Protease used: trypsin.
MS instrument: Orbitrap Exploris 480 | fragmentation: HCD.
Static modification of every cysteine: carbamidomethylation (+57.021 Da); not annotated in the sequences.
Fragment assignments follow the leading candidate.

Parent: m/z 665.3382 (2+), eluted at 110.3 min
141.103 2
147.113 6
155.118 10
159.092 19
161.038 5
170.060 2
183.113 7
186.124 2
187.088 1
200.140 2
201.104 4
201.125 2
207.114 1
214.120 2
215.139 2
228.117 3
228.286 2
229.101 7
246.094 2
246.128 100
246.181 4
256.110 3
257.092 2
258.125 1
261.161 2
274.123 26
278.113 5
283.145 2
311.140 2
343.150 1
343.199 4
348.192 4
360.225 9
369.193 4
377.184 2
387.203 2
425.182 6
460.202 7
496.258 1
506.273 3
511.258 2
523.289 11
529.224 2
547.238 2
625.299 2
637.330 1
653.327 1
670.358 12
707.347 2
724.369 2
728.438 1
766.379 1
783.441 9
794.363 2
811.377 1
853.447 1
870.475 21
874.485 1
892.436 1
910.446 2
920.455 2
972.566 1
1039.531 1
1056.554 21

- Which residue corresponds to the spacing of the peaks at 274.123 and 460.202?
  Subtraction gives 186.079, which matches the residue mass of tryptophan (W) (186.079).

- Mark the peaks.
  y1 147.11, y2 246.18, y3 360.23, y4 523.29, y5 670.36, y6 783.44, y7 870.48, y8 1056.55, b2 274.12, b3 460.20, b4 547.24, y3-NH3 343.20, y5-NH3 653.33, y7-NH3 853.45, y8-NH3 1039.53, b2-H2O 256.11, b4-H2O 529.22, a2 246.13, int(SL-H2O) 183.11, int(NV-CO) 186.12, int(SL) 201.13, int(NV) 214.12, int(LF) 261.16, int(YN) 278.11, int(FY-CO) 283.15, int(FY) 311.14, int(SLF) 348.19, int(LWS-H2O) 369.19, int(YNV) 377.18, int(LWS) 387.20, int(FYN) 425.18, int(SLFY) 511.26, immonium W 159.09

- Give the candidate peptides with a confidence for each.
  CLWSLFYNVK - 99%

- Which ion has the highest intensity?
  The peak at m/z 246.128 is the ion a2, which here means the first 2 residues (CL), charge 1+, minus CO.

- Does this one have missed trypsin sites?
  Zero.